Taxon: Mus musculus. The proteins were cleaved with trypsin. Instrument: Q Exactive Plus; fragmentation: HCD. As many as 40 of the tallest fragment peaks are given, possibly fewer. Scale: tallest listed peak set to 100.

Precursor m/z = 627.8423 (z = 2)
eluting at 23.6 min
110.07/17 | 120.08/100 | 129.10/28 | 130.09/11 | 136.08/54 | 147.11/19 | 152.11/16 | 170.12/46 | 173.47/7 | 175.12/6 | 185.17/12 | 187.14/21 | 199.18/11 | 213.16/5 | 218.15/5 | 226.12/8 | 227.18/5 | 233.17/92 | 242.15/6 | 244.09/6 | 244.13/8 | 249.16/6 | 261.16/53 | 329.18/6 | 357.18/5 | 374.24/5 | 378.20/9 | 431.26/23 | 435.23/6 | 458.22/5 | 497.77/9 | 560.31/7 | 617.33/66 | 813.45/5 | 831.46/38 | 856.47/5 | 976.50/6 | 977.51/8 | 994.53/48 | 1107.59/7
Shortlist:
1) FLYK(+86.04)GEGLNK (confidence 90%)
Error: +3.6 ppm
Measured neutral mass: 1253.670 Da
Residues whose order the peaks leave open: F1-L2
Ions assigned: 120.08 (immonium F) | 129.10 (y1-H2O) | 130.09 (y1-NH3) | 136.08 (immonium Y) | 147.11 (y1) | 233.17 (a2) | 244.09 (int. GEG) | 244.13 (y2-NH3) | 261.16 (b2) | 357.18 (int. GEGL) | 374.24 (y3) | 378.20 (int. YK(+86.04)) | 431.26 (y4) | 435.23 (int. YK(+86.04)G) | 458.22 (int. K(+86.04)GEG) | 497.77 (b8++) | 560.31 (y5) | 617.33 (y6) | 813.45 (y7-H2O) | 831.46 (y7) | 977.51 (b8-NH3) | 994.53 (b8)